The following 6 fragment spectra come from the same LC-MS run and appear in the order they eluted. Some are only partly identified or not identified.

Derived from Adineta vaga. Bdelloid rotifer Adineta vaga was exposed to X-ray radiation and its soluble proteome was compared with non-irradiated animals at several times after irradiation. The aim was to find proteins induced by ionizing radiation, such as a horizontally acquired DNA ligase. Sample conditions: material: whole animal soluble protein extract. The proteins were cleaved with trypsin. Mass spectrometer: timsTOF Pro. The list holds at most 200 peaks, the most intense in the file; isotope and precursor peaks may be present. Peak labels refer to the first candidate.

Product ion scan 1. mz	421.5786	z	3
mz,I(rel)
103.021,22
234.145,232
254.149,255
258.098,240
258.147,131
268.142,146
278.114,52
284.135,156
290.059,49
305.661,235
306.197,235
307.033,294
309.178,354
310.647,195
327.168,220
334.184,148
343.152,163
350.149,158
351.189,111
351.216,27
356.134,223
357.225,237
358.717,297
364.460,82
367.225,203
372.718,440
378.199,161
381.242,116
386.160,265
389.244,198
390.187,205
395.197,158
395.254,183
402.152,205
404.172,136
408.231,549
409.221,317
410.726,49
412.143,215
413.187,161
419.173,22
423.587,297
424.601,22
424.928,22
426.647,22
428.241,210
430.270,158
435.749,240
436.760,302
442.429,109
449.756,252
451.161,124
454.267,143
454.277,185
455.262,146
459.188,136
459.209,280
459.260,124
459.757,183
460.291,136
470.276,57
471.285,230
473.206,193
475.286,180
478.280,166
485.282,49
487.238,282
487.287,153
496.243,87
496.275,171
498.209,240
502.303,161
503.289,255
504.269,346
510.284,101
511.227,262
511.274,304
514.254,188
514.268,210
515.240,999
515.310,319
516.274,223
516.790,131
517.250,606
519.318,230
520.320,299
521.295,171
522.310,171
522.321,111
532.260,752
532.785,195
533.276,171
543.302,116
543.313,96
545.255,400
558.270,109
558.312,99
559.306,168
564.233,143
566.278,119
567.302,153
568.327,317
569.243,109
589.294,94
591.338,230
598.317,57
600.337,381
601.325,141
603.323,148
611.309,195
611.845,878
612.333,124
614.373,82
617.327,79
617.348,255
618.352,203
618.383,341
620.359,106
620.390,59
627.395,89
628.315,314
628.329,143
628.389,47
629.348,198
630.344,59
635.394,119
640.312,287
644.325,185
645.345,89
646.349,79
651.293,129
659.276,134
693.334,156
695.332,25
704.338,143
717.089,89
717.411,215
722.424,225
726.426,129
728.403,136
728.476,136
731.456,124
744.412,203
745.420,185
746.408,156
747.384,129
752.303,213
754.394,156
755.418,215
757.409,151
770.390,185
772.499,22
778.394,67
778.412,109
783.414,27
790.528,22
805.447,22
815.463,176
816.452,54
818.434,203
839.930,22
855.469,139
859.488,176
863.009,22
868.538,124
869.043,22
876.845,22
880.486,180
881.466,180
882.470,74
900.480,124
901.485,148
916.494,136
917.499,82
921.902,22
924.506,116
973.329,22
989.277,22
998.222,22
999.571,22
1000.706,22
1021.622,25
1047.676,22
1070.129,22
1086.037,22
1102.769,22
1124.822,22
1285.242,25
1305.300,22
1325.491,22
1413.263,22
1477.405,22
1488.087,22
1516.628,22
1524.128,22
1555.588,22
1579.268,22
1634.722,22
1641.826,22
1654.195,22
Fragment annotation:
234.145 y2
519.318 y5
618.383 y6
731.456 y7
868.538 y8
503.289 y9++
258.147 b2
395.197 b3
532.260 b4
645.345 b5
744.412 b6
372.718 b6++
815.463 b7
408.231 b7++
916.494 b8
430.270 y4-H2O
357.225 y7-H2O++
559.306 y10-NH3++
514.254 b4-H2O
515.240 b4-NH3
628.315 b5-NH3
449.756 b8-H2O++
504.269 a4
617.348 a5
517.250 int. D[Methyl]HHL
618.352 a5 M+1
745.420 b6 M+1
917.499 b8 M+1
ID: KD[Methyl]HHLVATISK (75%) or K[Methyl]DHHLVATISK (15%)
The fragments leave the site open.

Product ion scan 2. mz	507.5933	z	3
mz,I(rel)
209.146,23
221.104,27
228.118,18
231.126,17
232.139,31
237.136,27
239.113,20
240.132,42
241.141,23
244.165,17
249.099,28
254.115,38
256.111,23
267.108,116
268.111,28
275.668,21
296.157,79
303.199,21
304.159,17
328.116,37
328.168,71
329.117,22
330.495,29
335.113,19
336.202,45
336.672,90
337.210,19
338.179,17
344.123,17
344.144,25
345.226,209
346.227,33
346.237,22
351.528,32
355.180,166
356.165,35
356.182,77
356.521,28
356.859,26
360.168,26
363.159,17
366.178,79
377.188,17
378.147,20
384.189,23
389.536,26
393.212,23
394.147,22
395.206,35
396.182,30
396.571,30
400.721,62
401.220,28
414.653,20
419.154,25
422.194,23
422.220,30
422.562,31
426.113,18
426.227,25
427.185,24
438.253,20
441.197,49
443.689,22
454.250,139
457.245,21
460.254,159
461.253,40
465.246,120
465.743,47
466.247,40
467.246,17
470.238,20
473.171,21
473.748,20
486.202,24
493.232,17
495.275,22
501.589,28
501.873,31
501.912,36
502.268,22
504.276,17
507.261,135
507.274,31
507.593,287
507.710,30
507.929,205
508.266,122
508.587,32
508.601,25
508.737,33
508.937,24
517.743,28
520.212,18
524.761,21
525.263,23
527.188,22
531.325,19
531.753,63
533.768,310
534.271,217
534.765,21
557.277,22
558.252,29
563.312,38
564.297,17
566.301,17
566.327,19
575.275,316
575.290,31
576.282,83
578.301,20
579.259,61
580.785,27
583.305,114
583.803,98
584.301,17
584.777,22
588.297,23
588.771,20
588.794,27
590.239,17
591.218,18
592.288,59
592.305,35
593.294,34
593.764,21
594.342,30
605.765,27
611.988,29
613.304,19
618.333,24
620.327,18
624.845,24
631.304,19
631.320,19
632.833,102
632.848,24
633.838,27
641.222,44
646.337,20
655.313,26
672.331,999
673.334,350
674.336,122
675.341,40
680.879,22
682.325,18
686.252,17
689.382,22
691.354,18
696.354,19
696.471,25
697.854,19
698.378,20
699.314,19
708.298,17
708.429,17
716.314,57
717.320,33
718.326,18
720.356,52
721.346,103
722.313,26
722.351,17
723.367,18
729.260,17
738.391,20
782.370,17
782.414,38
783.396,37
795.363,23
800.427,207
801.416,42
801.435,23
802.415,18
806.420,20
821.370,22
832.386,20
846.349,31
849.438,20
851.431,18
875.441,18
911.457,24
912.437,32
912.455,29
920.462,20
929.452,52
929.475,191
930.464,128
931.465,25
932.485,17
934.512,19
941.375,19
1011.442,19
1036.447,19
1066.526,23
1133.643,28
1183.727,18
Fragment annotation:
232.139 y2
345.226 y3
460.254 y4
575.275 y5
672.331 y6
336.672 y6++
800.427 y7
400.721 y7++
929.475 y8
465.246 y8++
1066.526 y9
533.768 y9++
583.305 y10++
632.833 y11++
689.382 y12++
356.165 b3
592.288 b5
721.346 b6
849.438 b7
473.748 b8++
588.771 b10++
557.277 y5-H2O
558.252 y5-NH3
655.313 y6-NH3
782.414 y7-H2O
783.396 y7-NH3
911.457 y8-H2O
912.437 y8-NH3
524.761 y9-H2O++
525.263 y9-NH3++
680.879 y12-NH3++
929.452 b8-NH3
328.168 a3
564.297 a5
501.589 precursor-H2O+++
501.912 precursor-NH3+++
507.593 precursor+++
237.136 int. VH
239.113 int. HE-CO
249.099 int. HE-H2O
267.108 int. HE
328.116 int. PDD
336.202 int. VVH
344.144 int. DDL
366.178 int. VHE
395.206 int. HEK
441.197 int. PDDL
268.111 int. HE M+1
346.227 y3 M+1
401.220 y7++ M+1
507.929 precursor+++ M+1
508.266 precursor+++ M+2
508.601 precursor+++ M+3
534.271 y9++ M+1
576.282 y5 M+1
583.803 y10++ M+1
584.301 y10++ M+2
593.294 b5 M+1
673.334 y6 M+1
674.336 y6 M+2
675.341 y6 M+3
722.351 b6 M+1
801.435 y7 M+1
ID: C[Pyro-carbamidomethyl]LVVHEKPDDLGR (90%)
Bond coverage: 11 of 12 | Order not fixed by the main ion series: G12-R13

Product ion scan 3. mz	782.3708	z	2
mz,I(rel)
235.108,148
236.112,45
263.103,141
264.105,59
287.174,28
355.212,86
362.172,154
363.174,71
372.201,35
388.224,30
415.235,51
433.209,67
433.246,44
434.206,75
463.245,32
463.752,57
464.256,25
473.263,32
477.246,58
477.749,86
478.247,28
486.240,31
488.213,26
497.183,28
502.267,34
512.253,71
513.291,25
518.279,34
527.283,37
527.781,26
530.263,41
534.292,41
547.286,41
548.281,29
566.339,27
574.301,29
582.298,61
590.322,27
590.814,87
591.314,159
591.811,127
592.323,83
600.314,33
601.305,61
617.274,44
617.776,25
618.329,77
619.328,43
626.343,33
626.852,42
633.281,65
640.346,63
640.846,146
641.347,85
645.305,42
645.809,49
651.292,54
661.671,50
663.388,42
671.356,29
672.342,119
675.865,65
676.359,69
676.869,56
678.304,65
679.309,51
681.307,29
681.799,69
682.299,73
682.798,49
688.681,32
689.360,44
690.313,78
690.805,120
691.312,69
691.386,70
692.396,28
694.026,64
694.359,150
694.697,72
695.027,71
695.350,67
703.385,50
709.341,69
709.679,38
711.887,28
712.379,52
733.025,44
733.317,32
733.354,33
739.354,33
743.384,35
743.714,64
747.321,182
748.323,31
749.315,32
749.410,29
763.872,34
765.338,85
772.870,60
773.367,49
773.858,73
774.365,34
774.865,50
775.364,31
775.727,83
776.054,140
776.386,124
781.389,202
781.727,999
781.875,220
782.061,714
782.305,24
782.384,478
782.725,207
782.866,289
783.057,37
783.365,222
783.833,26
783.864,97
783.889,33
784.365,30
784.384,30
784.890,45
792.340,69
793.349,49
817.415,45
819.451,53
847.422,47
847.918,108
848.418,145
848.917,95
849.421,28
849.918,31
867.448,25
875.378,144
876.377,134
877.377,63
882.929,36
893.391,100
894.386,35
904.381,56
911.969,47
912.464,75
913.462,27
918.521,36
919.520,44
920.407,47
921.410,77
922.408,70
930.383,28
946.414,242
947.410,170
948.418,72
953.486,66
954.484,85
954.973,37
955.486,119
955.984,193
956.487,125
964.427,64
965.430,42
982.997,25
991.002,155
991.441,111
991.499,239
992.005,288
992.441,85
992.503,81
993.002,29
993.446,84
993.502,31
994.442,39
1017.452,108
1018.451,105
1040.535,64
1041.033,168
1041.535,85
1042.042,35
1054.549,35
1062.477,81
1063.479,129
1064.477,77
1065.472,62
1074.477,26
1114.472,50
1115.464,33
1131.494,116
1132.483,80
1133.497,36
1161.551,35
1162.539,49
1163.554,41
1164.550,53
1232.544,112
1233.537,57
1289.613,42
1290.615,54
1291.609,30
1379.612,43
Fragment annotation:
372.201 y4
633.281 y6
747.321 y7
875.378 y8
946.414 y9
1017.452 y10
1131.494 y11
1232.544 y12
1379.612 y13
690.313 y13++
433.246 b4
547.286 b5
618.329 b6
689.360 b7
817.415 b8
1114.472 y11-NH3
681.307 y13-H2O++
681.799 y13-NH3++
415.235 b4-H2O
530.263 b5-NH3
600.314 b6-H2O
601.305 b6-NH3
671.356 b7-H2O
672.342 b7-NH3
1074.477 b10-NH3
773.858 precursor-NH3++
434.206 int. FTNA
619.328 b6 M+1
682.299 y13-NH3++ M+1
682.798 y13-NH3++ M+2
748.323 y7 M+1
774.365 precursor-NH3++ M+1
774.865 precursor-NH3++ M+2
775.364 precursor-NH3++ M+3
876.377 y8 M+1
877.377 y8 M+2
947.410 y9 M+1
948.418 y9 M+2
1018.451 y10 M+1
1233.537 y12 M+1
ID: AIFTNAAQNC[Carbamidomethyl]TAGS[Dehydrated]R (45%) or AIFTNAAQNC[Carbamidomethyl]T[Dehydrated]AGSR (45%) or something else (10%)
The fragments leave the site open.

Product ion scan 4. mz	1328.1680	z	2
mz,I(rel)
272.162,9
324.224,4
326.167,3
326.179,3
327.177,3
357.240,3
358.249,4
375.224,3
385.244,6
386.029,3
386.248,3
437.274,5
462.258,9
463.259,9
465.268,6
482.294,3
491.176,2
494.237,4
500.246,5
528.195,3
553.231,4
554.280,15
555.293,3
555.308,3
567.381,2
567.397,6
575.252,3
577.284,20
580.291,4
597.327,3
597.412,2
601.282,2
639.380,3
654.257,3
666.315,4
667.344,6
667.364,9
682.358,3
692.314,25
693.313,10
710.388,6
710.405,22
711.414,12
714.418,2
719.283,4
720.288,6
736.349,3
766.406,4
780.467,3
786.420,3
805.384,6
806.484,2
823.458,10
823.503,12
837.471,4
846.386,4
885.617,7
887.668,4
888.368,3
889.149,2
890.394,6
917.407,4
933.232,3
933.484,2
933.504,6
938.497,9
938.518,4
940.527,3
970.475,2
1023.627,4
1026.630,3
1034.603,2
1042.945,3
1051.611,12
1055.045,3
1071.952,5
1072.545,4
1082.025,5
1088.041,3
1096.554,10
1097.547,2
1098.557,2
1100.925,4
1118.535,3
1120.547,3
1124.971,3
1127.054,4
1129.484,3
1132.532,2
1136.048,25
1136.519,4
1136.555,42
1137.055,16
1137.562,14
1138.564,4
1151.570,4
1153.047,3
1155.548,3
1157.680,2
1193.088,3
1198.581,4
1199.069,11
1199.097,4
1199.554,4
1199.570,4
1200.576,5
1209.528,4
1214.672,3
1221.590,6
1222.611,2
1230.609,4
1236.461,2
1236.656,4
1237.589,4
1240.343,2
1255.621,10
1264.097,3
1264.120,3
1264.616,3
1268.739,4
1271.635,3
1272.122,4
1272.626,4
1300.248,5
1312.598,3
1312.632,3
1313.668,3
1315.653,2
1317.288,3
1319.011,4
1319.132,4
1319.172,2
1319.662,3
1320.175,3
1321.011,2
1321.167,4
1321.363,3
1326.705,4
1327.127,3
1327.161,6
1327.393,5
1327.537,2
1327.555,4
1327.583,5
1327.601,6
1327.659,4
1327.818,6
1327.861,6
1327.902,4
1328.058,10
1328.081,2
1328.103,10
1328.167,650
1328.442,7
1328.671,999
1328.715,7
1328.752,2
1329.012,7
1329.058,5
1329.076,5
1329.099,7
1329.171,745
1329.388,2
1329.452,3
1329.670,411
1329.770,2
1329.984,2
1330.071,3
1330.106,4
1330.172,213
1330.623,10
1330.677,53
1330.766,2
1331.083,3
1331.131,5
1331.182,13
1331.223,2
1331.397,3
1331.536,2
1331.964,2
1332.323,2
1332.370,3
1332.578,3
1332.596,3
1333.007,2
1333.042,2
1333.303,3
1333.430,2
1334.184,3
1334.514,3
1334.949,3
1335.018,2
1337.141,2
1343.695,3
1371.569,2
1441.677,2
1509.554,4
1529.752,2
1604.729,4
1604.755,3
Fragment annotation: nothing assigned
ID: unidentified

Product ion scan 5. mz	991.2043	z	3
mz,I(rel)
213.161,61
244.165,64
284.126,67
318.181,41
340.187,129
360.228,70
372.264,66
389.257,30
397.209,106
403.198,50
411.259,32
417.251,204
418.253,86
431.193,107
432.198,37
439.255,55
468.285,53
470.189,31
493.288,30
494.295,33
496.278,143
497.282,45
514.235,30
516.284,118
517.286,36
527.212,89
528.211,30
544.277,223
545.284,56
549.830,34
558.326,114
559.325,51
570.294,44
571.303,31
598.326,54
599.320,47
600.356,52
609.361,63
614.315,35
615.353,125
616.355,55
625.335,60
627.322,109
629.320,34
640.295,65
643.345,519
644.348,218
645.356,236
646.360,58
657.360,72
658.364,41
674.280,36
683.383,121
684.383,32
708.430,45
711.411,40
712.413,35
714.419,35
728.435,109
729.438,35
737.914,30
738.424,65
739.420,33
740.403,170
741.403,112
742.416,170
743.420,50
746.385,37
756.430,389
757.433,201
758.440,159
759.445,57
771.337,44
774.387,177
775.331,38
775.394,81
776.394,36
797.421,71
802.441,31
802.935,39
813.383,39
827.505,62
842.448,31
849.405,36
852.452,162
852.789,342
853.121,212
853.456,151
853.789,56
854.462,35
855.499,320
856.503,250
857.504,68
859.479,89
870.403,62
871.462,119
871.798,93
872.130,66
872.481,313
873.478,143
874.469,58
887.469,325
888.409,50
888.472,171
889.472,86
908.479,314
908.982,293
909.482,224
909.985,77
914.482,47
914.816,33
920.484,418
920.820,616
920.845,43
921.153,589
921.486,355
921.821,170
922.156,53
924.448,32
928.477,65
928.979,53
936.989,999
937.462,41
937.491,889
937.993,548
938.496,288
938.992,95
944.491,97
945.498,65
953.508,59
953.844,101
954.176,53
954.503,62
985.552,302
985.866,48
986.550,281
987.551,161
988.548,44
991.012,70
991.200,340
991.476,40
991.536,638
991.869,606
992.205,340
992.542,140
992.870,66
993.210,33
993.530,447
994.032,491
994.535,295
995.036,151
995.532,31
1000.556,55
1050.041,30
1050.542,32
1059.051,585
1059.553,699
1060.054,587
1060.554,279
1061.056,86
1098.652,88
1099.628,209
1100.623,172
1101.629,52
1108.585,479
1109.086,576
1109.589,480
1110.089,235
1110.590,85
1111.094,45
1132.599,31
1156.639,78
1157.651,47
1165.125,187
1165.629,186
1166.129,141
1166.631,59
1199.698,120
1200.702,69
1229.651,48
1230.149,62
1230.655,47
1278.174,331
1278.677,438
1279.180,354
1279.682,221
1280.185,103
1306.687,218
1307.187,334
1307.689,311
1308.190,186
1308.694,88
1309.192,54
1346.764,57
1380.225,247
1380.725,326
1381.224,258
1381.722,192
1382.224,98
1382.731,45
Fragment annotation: nothing assigned
ID: not identified

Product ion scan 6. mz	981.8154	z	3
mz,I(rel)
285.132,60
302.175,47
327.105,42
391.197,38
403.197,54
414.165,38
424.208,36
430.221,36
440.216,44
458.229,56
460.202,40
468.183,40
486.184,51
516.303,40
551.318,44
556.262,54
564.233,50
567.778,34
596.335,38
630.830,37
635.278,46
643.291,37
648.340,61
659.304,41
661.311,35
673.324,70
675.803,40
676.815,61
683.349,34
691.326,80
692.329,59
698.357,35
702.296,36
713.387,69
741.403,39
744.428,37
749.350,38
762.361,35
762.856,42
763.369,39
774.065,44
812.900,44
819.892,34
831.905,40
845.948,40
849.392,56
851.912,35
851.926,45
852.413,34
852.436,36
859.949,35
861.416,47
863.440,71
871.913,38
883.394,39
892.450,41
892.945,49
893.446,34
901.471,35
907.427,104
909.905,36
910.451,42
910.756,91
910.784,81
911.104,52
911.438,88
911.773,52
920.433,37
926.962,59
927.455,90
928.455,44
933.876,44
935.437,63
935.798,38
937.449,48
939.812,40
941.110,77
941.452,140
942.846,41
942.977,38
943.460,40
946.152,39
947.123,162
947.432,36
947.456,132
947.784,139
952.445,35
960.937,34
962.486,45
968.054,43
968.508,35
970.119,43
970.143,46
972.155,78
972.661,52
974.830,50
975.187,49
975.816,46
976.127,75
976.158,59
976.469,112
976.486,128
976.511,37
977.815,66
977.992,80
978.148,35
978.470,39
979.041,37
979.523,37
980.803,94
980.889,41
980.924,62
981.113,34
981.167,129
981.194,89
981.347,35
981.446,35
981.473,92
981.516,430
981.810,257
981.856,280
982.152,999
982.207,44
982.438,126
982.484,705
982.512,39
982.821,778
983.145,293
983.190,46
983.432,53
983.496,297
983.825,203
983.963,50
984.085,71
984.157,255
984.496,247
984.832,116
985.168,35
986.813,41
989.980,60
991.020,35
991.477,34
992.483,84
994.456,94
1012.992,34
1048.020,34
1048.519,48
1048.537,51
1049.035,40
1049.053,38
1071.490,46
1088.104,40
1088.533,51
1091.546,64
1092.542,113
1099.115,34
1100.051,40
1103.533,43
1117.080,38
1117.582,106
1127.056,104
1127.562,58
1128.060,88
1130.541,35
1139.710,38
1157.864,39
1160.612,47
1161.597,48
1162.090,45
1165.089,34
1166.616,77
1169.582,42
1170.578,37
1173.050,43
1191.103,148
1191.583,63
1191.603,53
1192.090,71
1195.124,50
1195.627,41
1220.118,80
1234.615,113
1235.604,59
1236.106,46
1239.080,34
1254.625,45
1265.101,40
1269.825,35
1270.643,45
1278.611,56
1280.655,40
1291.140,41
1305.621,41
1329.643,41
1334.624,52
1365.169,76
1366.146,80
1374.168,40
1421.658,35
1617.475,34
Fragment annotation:
812.900 y14++
926.962 y16++
991.477 y17++
1048.020 y18++
1091.546 y19++
1127.056 y20++
1191.103 y21++
1234.615 y22++
1365.169 y25++
302.175 b3
691.326 b7
762.361 b8
849.392 b9
962.486 b10
1334.624 b25++
861.416 y15-H2O++
458.229 b5-H2O
673.324 b7-H2O
819.892 b16-H2O++
975.816 precursor-H2O+++
976.127 precursor-NH3+++
692.329 b7 M+1
927.455 y16++ M+1
976.158 precursor-H2O+++ M+1
976.469 precursor-NH3+++ M+1
976.486 precursor-H2O+++ M+2
1048.519 y18++ M+1
1127.562 y20++ M+1
1128.060 y20++ M+2
1191.603 y21++ M+1
ID: TLSSSSQASIEIDSLHEGVDFYSTITR (35%) or TLSSSSQASIEIDSLHEGIDFYSTVTR (35%) or something else (30%)
The fragments do not clearly separate these candidates.